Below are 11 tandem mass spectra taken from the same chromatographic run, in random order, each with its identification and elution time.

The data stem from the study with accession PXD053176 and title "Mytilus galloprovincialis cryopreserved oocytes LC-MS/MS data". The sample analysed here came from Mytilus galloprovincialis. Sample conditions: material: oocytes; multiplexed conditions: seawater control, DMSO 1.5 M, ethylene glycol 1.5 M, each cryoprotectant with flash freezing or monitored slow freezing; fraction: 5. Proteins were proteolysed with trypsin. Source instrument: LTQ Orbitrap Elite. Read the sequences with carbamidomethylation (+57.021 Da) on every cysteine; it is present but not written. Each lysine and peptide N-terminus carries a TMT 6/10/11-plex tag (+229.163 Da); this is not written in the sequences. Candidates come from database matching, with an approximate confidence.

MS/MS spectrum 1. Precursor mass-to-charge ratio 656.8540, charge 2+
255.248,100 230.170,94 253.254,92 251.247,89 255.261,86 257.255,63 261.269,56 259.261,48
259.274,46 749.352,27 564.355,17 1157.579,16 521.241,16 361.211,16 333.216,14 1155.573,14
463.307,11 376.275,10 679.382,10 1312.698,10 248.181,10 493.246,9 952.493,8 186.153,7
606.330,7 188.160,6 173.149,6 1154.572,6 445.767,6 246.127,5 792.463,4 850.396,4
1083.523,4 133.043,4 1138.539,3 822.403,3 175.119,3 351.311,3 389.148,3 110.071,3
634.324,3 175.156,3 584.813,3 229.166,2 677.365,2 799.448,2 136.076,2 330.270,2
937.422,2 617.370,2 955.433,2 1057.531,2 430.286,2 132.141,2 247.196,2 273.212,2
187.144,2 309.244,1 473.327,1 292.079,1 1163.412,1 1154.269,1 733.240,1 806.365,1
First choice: MCLDTSK
Confidence: almost certain, 99%
Labelled peaks:
| m/z | ion |
|---|---|
| 133.04 | imm(C(cam)) |
| 230.17 | whole tag |
| 333.22 | a1 |
| 361.21 | b1 |
| 376.28 | y1 |
| 463.31 | y2 |
| 493.25 | a2 |
| 521.24 | b2 |
| 564.36 | y3 |
| 606.33 | a3 |
| 634.32 | b3 |
| 679.38 | y4 |
| 749.35 | b4 |
| 792.46 | y5 |
| 822.40 | a5 |
| 850.40 | b5 |
| 937.42 | b6 |
| 952.49 | y6 |
| 1312.70 | precursor |
Recorded at 90.9 min

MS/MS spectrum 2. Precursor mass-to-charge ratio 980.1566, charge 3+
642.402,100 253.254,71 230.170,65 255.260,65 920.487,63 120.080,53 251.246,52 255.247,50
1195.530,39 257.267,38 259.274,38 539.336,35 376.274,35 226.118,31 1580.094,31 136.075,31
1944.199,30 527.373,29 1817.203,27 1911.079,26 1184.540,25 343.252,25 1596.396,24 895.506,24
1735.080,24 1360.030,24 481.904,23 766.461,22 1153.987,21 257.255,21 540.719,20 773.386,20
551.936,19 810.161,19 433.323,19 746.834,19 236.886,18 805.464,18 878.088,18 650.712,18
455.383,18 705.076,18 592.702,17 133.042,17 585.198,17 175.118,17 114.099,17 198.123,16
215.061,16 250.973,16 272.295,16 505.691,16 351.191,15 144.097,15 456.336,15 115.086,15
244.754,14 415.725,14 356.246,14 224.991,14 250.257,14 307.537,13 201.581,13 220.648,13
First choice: ILADYDCDTFLPQFDENLYK
Confidence: almost certain, 99%
Labelled peaks:
| m/z | ion |
|---|---|
| 120.08 | imm(F) |
| 133.04 | imm(C(cam)) |
| 136.08 | imm(Y) |
| 230.17 | whole tag |
| 343.25 | b1 |
| 376.27 | y1 |
| 456.34 | b2 |
| 527.37 | b3 |
| 539.34 | y2 |
| 642.40 | b4 |
| 766.46 | y4 |
| 805.46 | b5 |
| 895.51 | y5 |
| 920.49 | b6 |
Recorded at 191.5 min

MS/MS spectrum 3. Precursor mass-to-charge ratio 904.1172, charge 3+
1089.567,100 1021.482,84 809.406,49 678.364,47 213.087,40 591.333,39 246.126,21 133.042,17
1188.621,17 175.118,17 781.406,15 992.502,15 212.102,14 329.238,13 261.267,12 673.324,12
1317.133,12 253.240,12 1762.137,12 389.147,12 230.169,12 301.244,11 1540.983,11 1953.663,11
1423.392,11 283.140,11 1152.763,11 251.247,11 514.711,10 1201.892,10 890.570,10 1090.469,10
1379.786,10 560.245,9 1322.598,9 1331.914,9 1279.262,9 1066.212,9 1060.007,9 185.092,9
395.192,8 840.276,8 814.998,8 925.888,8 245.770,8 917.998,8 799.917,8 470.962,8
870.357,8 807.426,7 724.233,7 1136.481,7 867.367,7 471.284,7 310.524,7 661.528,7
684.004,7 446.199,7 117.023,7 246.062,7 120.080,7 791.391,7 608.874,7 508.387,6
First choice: VFDSMPDICLDVPNAYNLLER
Confidence: almost certain, 99%
Labelled peaks:
| m/z | ion |
|---|---|
| 120.08 | imm(F) |
| 133.04 | imm(C(cam)) |
| 175.12 | y1 |
| 185.09 | internal PD-CO |
| 212.10 | internal PN |
| 213.09 | internal PD |
| 230.17 | whole tag |
| 283.14 | internal PNA |
| 301.24 | a1 |
| 329.24 | b1 |
| 389.15 | internal DIC |
| 446.20 | internal PNAY |
| 560.25 | internal PNAYN |
| 591.33 | b3 |
| 673.32 | internal PNAYNL |
| 678.36 | b4 |
| 781.41 | a5 |
| 791.39 | b5-H2O |
| 807.43 | y6 |
| 809.41 | b5 |
| 992.50 | y8 |
| 1021.48 | b7 |
| 1089.57 | y9 |
| 1188.62 | y10 |
Recorded at 200.5 min

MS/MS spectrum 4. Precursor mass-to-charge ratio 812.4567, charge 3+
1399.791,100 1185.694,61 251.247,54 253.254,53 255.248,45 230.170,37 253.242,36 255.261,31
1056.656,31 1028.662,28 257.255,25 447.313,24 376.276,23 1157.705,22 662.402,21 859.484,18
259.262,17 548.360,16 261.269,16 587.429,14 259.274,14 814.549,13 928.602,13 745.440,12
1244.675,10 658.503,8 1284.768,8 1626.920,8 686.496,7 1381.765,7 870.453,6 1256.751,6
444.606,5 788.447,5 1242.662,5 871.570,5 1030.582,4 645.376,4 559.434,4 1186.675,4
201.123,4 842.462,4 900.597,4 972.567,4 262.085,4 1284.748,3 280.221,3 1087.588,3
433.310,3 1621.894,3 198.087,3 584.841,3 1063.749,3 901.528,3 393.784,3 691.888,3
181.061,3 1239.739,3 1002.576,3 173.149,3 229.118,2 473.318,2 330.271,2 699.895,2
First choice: KVQGGQEVDINM(+15.99)NTAK
Confidence: almost certain, 99%
Labelled peaks:
| m/z | ion |
|---|---|
| 201.12 | internal EV-CO |
| 229.12 | internal EV |
| 230.17 | whole tag |
| 262.09 | internal NM(+15.99) |
| 376.28 | y1 |
| 447.31 | y2 |
| 548.36 | y3 |
| 559.43 | a1 |
| 584.84 | b7-NH3²⁺ |
| 587.43 | b1 |
| 645.38 | y4-NH3 |
| 658.50 | a2 |
| 662.40 | y4 |
| 686.50 | b2 |
| 691.89 | b9-NH3²⁺ |
| 745.44 | y5-CH4SO |
| 814.55 | b3 |
| 859.48 | y6-CH4SO |
| 871.57 | b4 |
| 900.60 | a5 |
| 928.60 | b5 |
| 972.57 | y7-CH4SO |
| 1028.66 | a6 |
| 1056.66 | b6 |
| 1087.59 | y8-CH4SO |
| 1157.71 | a7 |
| 1185.69 | b7 |
| 1284.77 | b8 |
| 1399.79 | b9 |
| 1626.92 | b11 |
Recorded at 79.1 min

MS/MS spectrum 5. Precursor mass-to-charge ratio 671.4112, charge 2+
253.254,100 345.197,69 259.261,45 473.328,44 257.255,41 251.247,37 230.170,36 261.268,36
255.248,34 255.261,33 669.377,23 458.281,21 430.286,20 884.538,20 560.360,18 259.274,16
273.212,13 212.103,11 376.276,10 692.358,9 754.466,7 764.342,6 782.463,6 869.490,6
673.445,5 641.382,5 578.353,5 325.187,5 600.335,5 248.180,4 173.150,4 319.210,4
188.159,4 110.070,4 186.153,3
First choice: DLPNISPK
Confidence: almost certain, 99%
Labelled peaks:
| m/z | ion |
|---|---|
| 230.17 | whole tag |
| 325.19 | internal LPN |
| 345.20 | b1 |
| 376.28 | y1 |
| 430.29 | a2 |
| 458.28 | b2 |
| 473.33 | y2 |
| 560.36 | y3 |
| 641.38 | a4 |
| 669.38 | b4 |
| 673.45 | y4 |
| 754.47 | a5 |
| 782.46 | b5 |
| 869.49 | b6 |
| 884.54 | y6 |
Recorded at 105.6 min

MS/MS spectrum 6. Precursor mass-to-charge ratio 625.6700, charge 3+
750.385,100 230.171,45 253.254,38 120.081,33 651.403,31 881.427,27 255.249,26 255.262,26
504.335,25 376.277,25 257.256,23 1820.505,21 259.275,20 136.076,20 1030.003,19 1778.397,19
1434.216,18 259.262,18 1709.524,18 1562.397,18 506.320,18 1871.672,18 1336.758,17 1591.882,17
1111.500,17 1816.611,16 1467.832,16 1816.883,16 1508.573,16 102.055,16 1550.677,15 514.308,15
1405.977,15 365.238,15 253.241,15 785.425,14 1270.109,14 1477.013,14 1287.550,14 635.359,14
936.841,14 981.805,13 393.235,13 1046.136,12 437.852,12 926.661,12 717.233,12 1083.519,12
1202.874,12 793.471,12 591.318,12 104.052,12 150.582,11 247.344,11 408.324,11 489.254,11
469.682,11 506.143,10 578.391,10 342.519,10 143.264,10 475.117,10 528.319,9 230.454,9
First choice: YIEDMTEIFQK
Confidence: almost certain, 99%
Labelled peaks:
| m/z | ion |
|---|---|
| 102.06 | imm(E) |
| 104.05 | imm(M) |
| 120.08 | imm(F) |
| 136.08 | imm(Y) |
| 230.17 | whole tag |
| 365.24 | a1 |
| 376.28 | y1 |
| 393.24 | b1 |
| 504.34 | y2 |
| 506.32 | b2 |
| 635.36 | b3 |
| 651.40 | y3 |
| 750.39 | b4 |
| 881.43 | b5 |
| 1083.52 | a7 |
| 1111.50 | b7 |
Recorded at 170.1 min

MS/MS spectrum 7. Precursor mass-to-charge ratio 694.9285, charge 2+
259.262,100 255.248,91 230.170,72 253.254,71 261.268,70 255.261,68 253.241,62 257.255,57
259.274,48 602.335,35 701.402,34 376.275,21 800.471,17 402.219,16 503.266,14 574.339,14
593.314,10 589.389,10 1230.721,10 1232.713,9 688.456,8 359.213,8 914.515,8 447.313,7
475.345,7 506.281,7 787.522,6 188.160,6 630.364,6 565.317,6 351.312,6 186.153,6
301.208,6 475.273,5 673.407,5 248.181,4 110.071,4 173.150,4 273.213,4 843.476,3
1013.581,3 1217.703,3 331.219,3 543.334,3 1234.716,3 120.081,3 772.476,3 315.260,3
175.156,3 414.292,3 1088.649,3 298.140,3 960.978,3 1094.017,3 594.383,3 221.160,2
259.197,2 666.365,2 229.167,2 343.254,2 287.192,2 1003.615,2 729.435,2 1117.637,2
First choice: GDTVVVNVK
Confidence: almost certain, 99%
Labelled peaks:
| m/z | ion |
|---|---|
| 230.17 | whole tag |
| 259.20 | a1 |
| 287.19 | b1 |
| 376.28 | y1 |
| 402.22 | b2 |
| 475.27 | a3 |
| 475.35 | y2 |
| 503.27 | b3 |
| 574.34 | a4 |
| 589.39 | y3 |
| 602.34 | b4 |
| 673.41 | a5 |
| 688.46 | y4 |
| 701.40 | b5 |
| 772.48 | a6 |
| 787.52 | y5 |
| 800.47 | b6 |
| 914.52 | b7 |
| 1013.58 | b8 |
Recorded at 94.5 min

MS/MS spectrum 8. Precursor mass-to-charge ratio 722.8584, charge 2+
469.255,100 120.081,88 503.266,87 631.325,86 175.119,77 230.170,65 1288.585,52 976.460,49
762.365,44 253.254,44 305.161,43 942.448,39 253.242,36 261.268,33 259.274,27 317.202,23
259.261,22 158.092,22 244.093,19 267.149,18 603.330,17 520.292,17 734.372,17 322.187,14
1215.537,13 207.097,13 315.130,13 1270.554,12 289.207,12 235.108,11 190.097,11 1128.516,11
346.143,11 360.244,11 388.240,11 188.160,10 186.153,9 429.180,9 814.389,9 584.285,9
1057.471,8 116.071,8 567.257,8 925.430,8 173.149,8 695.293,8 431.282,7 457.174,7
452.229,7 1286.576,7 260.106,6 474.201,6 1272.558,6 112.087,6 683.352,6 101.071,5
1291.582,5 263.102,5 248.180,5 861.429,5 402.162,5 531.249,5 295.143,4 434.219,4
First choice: SADQMVDFFR
Confidence: almost certain, 99%
Labelled peaks:
| m/z | ion |
|---|---|
| 101.07 | imm(Q) |
| 112.09 | imm(R-NH3) |
| 120.08 | imm(F) |
| 158.09 | y1-NH3 |
| 175.12 | y1 |
| 230.17 | whole tag |
| 235.11 | internal DF-CO |
| 244.09 | internal DQ |
| 260.11 | internal QM |
| 263.10 | internal DF |
| 267.15 | internal FF-CO |
| 289.21 | a1 |
| 295.14 | internal FF |
| 305.16 | y2-NH3 |
| 315.13 | internal ADQ |
| 317.20 | b1 |
| 322.19 | y2 |
| 346.14 | internal MVD |
| 360.24 | a2 |
| 388.24 | b2 |
| 452.23 | y3-NH3 |
| 469.26 | y3 |
| 474.20 | internal DQMV |
| 503.27 | b3 |
| 567.26 | y4-NH3 |
| 584.29 | y4 |
| 603.33 | a4 |
| 631.33 | b4 |
| 683.35 | y5 |
| 734.37 | a5 |
| 762.37 | b5 |
| 814.39 | y6 |
| 861.43 | b6 |
| 925.43 | y7-NH3 |
| 942.45 | y7 |
| 976.46 | b7 |
| 1057.47 | y8 |
| 1128.52 | y9 |
Recorded at 139.0 min

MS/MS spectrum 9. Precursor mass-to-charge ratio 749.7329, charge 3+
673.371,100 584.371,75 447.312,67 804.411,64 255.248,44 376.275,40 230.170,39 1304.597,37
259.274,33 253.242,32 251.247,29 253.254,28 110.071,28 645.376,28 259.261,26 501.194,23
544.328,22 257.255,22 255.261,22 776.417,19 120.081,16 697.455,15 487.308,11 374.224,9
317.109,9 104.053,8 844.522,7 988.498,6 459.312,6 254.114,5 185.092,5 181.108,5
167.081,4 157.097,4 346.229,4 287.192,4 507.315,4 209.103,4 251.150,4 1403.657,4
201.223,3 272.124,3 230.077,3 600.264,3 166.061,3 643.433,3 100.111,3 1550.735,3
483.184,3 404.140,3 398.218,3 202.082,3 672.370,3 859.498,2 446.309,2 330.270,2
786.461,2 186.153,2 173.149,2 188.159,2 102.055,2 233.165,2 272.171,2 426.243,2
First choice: GSLGEMPSSGGDVFIHAK
Confidence: almost certain, 99%
Labelled peaks:
| m/z | ion |
|---|---|
| 102.06 | imm(E) |
| 104.05 | imm(M) |
| 110.07 | imm(H) |
| 120.08 | imm(F) |
| 157.10 | internal PS-CO |
| 167.08 | internal PS-H2O |
| 181.11 | internal HA-CO |
| 185.09 | internal PS |
| 202.08 | internal SGG |
| 209.10 | internal HA |
| 230.08 | internal GGD |
| 230.17 | whole tag |
| 251.15 | internal IH |
| 254.11 | internal PSS-H2O |
| 272.12 | internal PSS |
| 287.19 | b1 |
| 317.11 | internal SGGD |
| 346.23 | a2 |
| 374.22 | b2 |
| 376.28 | y1 |
| 398.22 | internal FIH |
| 447.31 | y2 |
| 459.31 | a3 |
| 487.31 | b3 |
| 501.19 | internal PSSGGD |
| 544.33 | b4 |
| 584.37 | y3 |
| 645.38 | a5 |
| 673.37 | b5 |
| 697.46 | y4 |
| 776.42 | a6 |
| 804.41 | b6 |
| 844.52 | y5 |
| 988.50 | b8 |
| 1304.60 | b12 |
| 1403.66 | b13 |
| 1550.74 | b14 |
Recorded at 116.9 min

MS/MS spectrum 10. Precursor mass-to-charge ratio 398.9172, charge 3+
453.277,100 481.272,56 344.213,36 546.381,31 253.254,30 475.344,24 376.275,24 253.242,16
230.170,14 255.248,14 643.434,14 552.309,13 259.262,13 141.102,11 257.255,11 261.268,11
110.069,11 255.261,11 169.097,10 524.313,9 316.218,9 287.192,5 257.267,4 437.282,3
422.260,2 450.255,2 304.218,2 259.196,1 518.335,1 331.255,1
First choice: GGHAPAVK
Confidence: almost certain, 99%
Labelled peaks:
| m/z | ion |
|---|---|
| 141.10 | internal AP-CO |
| 169.10 | internal AP |
| 230.17 | whole tag |
| 259.20 | a1 |
| 287.19 | b1 |
| 316.22 | a2 |
| 344.21 | b2 |
| 376.28 | y1 |
| 453.28 | a3 |
| 475.34 | y2 |
| 481.27 | b3 |
| 524.31 | a4 |
| 546.38 | y3 |
| 552.31 | b4 |
| 643.43 | y4 |
Recorded at 47.1 min

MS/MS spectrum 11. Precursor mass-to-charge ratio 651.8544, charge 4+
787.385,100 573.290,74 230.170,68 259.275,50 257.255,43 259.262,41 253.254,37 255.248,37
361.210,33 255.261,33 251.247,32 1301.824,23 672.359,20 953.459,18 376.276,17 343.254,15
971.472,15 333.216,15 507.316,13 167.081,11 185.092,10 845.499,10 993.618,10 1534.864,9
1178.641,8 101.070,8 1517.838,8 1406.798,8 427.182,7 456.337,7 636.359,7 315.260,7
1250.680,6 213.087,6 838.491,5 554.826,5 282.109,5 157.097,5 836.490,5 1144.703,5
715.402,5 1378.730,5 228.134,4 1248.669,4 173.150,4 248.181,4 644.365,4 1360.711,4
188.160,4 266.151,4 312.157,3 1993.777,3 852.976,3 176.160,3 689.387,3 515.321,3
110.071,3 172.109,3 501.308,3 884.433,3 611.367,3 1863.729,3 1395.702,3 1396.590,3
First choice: MPDVDPSVQANLDKEMK
Confidence: almost certain, 99%
Labelled peaks:
| m/z | ion |
|---|---|
| 101.07 | imm(Q) |
| 230.17 | whole tag |
| 312.16 | internal PDV |
| 333.22 | a1 |
| 361.21 | b1 |
| 376.28 | y1 |
| 427.18 | internal PDVD |
| 507.32 | y2 |
| 554.83 | y5²⁺ |
| 573.29 | b3 |
| 611.37 | y6²⁺ |
| 636.36 | y3 |
| 644.37 | a4 |
| 672.36 | b4 |
| 787.39 | b5 |
| 884.43 | b6 |
| 953.46 | b7-H2O |
| 971.47 | b7 |
| 993.62 | y4 |
| 1406.80 | y8 |
| 1517.84 | y9-NH3 |
| 1534.86 | y9 |
Recorded at 127.5 min